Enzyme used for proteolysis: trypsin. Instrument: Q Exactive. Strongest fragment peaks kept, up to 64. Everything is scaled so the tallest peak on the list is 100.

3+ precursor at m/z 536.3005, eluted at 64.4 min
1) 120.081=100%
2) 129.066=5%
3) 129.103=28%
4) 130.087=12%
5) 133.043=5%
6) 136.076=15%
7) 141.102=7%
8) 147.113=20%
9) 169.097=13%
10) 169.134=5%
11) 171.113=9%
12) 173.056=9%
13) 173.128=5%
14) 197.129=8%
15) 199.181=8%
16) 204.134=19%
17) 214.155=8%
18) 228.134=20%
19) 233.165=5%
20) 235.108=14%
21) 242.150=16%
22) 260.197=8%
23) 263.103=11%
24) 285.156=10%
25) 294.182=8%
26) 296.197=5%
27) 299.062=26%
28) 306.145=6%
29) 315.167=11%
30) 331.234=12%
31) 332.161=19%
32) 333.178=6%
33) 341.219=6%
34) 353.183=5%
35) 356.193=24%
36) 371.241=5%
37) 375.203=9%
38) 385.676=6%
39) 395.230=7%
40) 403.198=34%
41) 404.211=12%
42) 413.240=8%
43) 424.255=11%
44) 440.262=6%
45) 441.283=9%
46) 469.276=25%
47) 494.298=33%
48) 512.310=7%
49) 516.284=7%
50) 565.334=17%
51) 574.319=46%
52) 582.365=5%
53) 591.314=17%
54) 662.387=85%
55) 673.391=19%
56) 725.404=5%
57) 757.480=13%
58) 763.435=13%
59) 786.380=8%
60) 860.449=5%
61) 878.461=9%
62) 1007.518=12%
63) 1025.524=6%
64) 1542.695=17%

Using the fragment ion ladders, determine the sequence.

The precursor at m/z 536.3005, charge 3+, has a neutral mass of 1605.880 Da.

y ladder, read from the C-terminal end, beginning with water plus a proton (19.018):
y1 147.113: +128.095 = K
y2 260.197: +113.084 = L/I
y3 331.234: +71.037 = A
y4 494.298: +163.064 = Y
y5 565.334: +71.036 = A
y6 662.387: +97.053 = P
y7 763.435: +101.048 = T
y8 878.461: +115.026 = D
y9 1025.524: +147.063 = F
End of the y ladder to MH+: 581.36 = unidentified residues

b series | from N-terminus | start H+ (1.007):
b(n) 129.066: +128.059 = a gap consistent with Q, or A + G
b(n) 228.134: +99.068 = V
b(n) 356.193: +128.059 = Q
b(n) 469.276: +113.083 = L/I
b(n) 582.365: +113.089 = L/I

What the steps support is <128.059>VQLLFDTPAYALK; they leave the rest open. Any L could be I.

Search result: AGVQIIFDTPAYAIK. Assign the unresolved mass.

The gap of 128.059 is AG, calculated 128.059.
Whole peptide: calculated 1605.877 Da, measured 1605.880.

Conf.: near certain
What each peak is: 120.081: immonium F; 129.066: b(2); 129.103: y(1)-18; 130.087: y(1)-17; 136.076: immonium Y; 141.102: int PA-28; 147.113: y(1); 169.097: int PA; 214.155: int QI-28; 228.134: b(3); 235.108: int AY; 242.150: int QI; 260.197: y(2); 263.103: int FD; 285.156: int GVQ; 306.145: int AYA; 331.234: y(3); 332.161: int PAY; 341.219: int VQI; 356.193: b(4); 403.198: int PAYA; 441.283: a(5); 469.276: b(5); 494.298: y(4); 516.284: int PAYAI; 565.334: y(5); 582.365: b(6); 662.387: y(6); 763.435: y(7); 860.449: y(8)-18; 878.461: y(8); 1007.518: y(9)-18; 1025.524: y(9)
Apparently also in the isolation window: TPLTVC(cam)NFVGLAEGK [z=3] - 204.134: y(2); 333.178: y(3); 404.211: y(4); 413.240: b(4); 512.310: b(5); 574.319: y(6); 673.391: y(7); 786.380: b(7)